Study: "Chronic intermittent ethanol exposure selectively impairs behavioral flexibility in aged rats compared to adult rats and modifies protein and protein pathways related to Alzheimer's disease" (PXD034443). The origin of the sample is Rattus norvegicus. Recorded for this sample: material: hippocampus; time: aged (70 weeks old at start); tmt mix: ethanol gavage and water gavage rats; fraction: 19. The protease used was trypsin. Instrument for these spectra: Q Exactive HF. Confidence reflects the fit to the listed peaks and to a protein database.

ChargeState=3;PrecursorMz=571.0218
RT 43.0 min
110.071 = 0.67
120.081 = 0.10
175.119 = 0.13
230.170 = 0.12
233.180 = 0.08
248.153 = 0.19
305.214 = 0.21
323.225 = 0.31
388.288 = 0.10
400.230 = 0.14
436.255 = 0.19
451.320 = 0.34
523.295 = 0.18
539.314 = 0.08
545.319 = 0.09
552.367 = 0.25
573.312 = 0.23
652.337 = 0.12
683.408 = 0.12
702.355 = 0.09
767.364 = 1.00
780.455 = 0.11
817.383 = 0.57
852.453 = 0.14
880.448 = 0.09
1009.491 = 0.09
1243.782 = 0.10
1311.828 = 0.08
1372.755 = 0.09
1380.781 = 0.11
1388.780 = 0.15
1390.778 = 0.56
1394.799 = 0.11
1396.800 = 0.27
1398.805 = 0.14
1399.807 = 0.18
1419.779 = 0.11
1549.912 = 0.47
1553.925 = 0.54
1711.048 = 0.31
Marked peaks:
175.119  y1
305.214  cleaved tag
400.230  y3
539.314  b2
780.455  b4
1243.782  y8
1311.828  b6
1711.048  p
Ranked matches:
  (tmtpro)-YALQVK(tmtpro)PQR 90%
Elemental formula: C66[13C]14H133N17[15N]4O19
Calculated monoisotopic mass: 1710.0438 Da
Mass error: -0.1 ppm
Intensity explained: 13%
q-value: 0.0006
From protein: Elongation factor-like GTPase 1 (Efl1, A6JCK4)
Position in protein: 978-986
Precursor neutral mass: 1710.044 Da
Stretches of unproven order: L3-Q4, V5-K6, P7-Q8